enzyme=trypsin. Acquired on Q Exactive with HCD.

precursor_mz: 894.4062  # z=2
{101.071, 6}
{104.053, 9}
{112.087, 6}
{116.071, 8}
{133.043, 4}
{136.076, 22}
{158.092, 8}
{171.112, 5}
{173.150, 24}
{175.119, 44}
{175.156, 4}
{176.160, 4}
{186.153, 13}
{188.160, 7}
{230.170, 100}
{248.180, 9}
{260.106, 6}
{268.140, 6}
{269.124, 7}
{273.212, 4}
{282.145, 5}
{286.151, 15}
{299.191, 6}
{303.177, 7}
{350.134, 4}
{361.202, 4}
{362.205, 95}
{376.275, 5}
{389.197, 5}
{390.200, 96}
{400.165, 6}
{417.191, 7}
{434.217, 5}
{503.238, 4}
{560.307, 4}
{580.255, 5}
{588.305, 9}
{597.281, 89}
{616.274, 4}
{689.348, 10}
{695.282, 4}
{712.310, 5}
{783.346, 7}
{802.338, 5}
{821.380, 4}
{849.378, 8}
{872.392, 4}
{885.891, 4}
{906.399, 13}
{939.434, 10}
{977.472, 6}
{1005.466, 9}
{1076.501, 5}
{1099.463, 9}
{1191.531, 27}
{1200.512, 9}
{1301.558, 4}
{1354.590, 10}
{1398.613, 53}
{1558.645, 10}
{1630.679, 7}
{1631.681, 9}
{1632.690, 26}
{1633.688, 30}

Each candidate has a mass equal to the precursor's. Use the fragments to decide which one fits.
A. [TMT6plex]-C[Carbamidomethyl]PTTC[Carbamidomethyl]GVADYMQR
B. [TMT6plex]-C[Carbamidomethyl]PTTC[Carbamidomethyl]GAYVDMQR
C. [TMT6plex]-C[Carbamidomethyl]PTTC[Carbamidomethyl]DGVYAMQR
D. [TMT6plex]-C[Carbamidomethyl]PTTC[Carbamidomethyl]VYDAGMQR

Answer: A

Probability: 99%
Peak identities: 230.170 = intact tag | 390.200 = b1 | 362.205 = a1 | 597.281 = y4 | 1398.613 = y12 | 175.119 = y1 | 1191.531 = b9 | 136.076 = imm. Y | 286.151 = y2-17 | 906.399 = b6 | 689.348 = b4 | 939.434 = y8 | 1354.590 = b10 | 588.305 = b3 | 104.053 = imm. M | 1099.463 = y9 | 1005.466 = b7 | 1200.512 = y10 | 849.378 = b5 | 158.092 = y1-17 | 783.346 = y6 | 417.191 = y3-17 | 303.177 = y2 | 260.106 = int MQ | 977.472 = a7 | 112.087 = imm. R-17 | 101.071 = imm. Q | 1076.501 = b8 | 171.112 = int VA | 712.310 = y5 | 580.255 = y4-17 | 434.217 = y3 | 821.380 = a5 | 133.043 = imm. C(cam) | 885.891 = prec-17(2+) | 350.134 = int ADY | 560.307 = a3 | 695.282 = y5-17 | 1301.558 = y11 | 616.274 = int PTTC[Carbamidomethyl]GV